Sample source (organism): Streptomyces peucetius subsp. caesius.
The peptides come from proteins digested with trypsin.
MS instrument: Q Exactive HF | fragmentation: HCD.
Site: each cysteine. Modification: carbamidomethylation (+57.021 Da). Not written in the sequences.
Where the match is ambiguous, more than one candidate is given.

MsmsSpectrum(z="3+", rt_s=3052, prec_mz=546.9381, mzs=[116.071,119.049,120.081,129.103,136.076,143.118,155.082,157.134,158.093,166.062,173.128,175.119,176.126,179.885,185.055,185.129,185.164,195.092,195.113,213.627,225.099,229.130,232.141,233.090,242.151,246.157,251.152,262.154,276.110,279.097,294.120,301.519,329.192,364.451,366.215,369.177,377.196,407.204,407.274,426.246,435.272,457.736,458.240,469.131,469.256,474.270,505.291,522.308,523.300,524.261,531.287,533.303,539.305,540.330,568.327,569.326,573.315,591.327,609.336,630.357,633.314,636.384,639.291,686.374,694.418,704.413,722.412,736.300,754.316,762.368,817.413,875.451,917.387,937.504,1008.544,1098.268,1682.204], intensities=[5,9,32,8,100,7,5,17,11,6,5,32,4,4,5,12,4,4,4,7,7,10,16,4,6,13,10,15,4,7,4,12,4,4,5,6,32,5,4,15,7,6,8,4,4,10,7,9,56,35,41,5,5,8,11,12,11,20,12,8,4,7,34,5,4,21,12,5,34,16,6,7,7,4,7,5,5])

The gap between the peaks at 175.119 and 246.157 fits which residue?
A difference of 71.038 is observed; it matches alanine (A), residue mass 71.037.

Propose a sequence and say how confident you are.
  ALIHSSIYDDFMAR (prob. 0.99)

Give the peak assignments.
120.081,immonium F
136.076,immonium Y
157.134,a2+
158.093,y1-NH3+
175.119,y1+
185.129,b2+
225.099,internal HS
229.130,y2-NH3+
246.157,y2+
251.152,internal IH
279.097,internal YD
377.196,y3+
407.274,a4+
435.272,b4+
522.308,b5+
524.261,y4+
591.327,b6-H2O+
609.336,b6+
639.291,y5+
704.413,b7-H2O+
722.412,b7+
754.316,y6+
917.387,y7+
Apparently also in the isolation window: KLDFEEIQIPPGPR (3+), giving y3+ 329.192, y4+ 426.246, y5+ 523.300, y6+ 636.384, b6+ 762.368, b7+ 875.451